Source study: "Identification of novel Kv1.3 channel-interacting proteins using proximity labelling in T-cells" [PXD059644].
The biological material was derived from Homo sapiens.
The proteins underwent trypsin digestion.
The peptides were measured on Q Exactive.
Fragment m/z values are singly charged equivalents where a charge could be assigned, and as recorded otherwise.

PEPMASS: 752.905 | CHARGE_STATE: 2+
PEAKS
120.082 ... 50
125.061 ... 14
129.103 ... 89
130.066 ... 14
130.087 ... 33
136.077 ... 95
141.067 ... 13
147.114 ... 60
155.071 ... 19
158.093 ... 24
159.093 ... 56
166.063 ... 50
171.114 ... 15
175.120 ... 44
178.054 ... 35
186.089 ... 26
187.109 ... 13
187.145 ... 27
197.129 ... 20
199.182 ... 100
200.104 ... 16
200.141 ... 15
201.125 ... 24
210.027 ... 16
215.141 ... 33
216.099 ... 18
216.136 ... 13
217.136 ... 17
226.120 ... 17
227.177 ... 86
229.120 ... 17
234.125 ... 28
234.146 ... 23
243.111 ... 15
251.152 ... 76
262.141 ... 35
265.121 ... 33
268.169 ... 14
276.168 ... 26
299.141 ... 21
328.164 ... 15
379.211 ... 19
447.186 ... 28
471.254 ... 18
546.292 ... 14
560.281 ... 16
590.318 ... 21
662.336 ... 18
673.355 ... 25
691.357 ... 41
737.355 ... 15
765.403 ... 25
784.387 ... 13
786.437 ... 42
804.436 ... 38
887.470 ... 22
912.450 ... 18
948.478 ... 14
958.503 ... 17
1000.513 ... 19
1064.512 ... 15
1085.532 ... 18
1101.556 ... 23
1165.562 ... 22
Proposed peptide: LLLTAQQM[Oxidation]LQDSK
Certainty: near certain
Runners-up: none close
PTMs: oxidation on M8
Theoretical neutral mass: 1503.7967 Da
From protein: Serine/threonine-protein kinase N1 (PKN1, Q16512)
Location: 162-174
Organism: Homo sapiens
Neutral mass: 1503.795 Da
Stretches of unproven order: A5-Q7, L9-D11
Peak annotations: y_1-H2O (129.103) | y_1-NH3 (130.087) | y_1 (147.114) | a_2 (199.182) | y_2-H2O (216.136) | b_2 (227.177) | y_2 (234.146) | internal-AQQ (328.164) | y_5 (590.318) | y_6-CH4SO (673.355) | y_6 (737.355) | y_9-CH4SO (1000.513) | y_9 (1064.512) | y_10-CH4SO (1101.556) | y_10 (1165.562)